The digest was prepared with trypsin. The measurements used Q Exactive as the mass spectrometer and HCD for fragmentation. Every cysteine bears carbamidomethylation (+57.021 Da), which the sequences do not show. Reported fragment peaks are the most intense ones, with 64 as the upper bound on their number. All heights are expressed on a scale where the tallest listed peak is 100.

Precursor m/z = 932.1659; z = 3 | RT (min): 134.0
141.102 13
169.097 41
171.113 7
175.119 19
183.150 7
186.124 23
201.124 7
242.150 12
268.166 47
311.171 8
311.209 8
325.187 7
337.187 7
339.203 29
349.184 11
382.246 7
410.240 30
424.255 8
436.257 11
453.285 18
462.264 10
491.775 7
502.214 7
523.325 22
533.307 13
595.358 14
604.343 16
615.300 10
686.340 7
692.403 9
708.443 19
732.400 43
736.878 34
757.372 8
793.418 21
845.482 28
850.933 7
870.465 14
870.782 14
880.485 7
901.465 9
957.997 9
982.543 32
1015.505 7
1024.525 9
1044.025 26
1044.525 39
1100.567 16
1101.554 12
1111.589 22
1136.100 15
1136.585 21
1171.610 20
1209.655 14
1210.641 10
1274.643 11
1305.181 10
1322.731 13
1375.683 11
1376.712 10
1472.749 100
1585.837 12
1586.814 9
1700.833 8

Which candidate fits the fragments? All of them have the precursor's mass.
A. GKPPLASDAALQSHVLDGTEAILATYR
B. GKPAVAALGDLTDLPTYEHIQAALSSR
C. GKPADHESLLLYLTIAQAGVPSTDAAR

Answer: B, GKPAVAALGDLTDLPTYEHIQAALSSR.

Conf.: firm, 99%
What each peak is: y1 at 175.119; y3 at 349.184; y4 at 462.264; y5 at 533.307; y6 at 604.343; y7 at 732.400; y8 at 845.482; y9 at 982.543; y9^2 at 491.775; y10 at 1111.589; y11 at 1274.643; y12 at 1375.683; y13 at 1472.749; y13^2 at 736.878; y14 at 1585.837; y14^2 at 793.418; y15 at 1700.833; y15^2 at 850.933; y16^2 at 901.465; y17^2 at 957.997; y18^2 at 1015.505; y19^2 at 1044.025; y20^2 at 1100.567; y21^2 at 1136.100; y22^2 at 1171.610; y25^2 at 1305.181; b2 at 186.124; b5 at 453.285; b7 at 595.358; b8 at 708.443; b10 at 880.485; b13 at 1209.655; b14 at 1322.731; b2-NH3 at 169.097; b4-NH3 at 337.187; b5-NH3 at 436.257; int(AV) at 171.113; int(LS) at 201.124; int(IQ) at 242.150; int(PAV) at 268.166; int(PAVA) at 339.203; int(PAVAA) at 410.240; int(PAVAAL) at 523.325; y19^2 iso1 at 1044.525